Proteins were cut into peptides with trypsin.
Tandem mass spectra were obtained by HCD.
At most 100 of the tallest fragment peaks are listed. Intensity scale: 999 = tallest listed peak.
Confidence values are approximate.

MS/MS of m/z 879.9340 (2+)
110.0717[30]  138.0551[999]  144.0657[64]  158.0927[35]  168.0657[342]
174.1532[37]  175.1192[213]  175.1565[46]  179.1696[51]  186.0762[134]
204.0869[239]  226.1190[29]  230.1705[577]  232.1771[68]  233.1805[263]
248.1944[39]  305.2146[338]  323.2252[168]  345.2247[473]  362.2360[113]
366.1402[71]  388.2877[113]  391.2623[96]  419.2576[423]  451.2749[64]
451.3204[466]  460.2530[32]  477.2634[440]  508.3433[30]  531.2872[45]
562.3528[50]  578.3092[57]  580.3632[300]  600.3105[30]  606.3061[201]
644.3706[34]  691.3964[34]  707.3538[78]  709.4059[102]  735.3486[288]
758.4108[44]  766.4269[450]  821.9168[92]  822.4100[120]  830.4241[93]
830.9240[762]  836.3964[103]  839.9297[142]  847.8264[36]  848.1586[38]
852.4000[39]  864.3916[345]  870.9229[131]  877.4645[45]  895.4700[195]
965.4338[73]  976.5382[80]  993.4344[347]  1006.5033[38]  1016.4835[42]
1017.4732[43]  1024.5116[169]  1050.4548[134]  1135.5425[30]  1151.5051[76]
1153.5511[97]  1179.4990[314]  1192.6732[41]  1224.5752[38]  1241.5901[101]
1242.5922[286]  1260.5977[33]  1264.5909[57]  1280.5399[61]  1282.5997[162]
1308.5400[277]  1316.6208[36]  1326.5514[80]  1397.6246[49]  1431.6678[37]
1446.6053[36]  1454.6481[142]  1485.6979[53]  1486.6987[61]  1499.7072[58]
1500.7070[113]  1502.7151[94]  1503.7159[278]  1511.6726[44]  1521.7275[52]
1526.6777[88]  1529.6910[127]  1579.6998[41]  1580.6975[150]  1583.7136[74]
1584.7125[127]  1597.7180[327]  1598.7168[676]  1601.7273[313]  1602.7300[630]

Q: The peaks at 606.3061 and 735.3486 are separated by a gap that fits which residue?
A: Measured gap 129.0425 versus residue mass 129.0426: a match to glutamate (E).

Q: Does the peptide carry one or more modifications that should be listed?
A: Yes, this peptide has a TMTpro tag on the N-terminus and a TMTpro tag on K10.

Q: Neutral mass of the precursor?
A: First m/z − 1.00728, then × 2: 1757.853 Da.

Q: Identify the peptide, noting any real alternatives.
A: [TMTpro]-GDEEEEGEEK[TMTpro], 0.99

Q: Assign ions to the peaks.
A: y1+ +K[TMTpro] 451.32, y2+ +E 580.36, y3+ +E 709.41, y4+ +G 766.43, y5+ +E 895.47, y6+ +E 1024.51, y7+ +E 1153.55, y8+ +E 1282.60, y9+ +D 1397.62, b1+ +[TMTpro]-G 362.24, b2+ +D 477.26, b3+ +E 606.31, b4+ +E 735.35, b5+ +E 864.39, b6+ +E 993.43, b7+ +G 1050.45, b8+ +E 1179.50, b9+ +E 1308.54, y2-H2O+ 562.35, y3-H2O+ 691.40, y5-H2O+ 877.46, y6-H2O+ 1006.50, y7-H2O+ 1135.54, y8-H2O+ 1264.59, a3+ 578.31, a4+ 707.35, a5+ 836.40, a6+ 965.43, a8+ 1151.51, a9+ 1280.54, p-H2O++ 870.92, whole tag 305.21

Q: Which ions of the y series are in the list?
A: y1, y2, y3, y4, y5, y6, y7, y8 and y9.

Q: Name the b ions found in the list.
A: b1, b2, b3, b4, b5, b6, b7, b8 and b9.

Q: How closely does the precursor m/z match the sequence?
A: The error is +4.7 ppm, given a calculated m/z of 879.9299.

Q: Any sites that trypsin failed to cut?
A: There are none.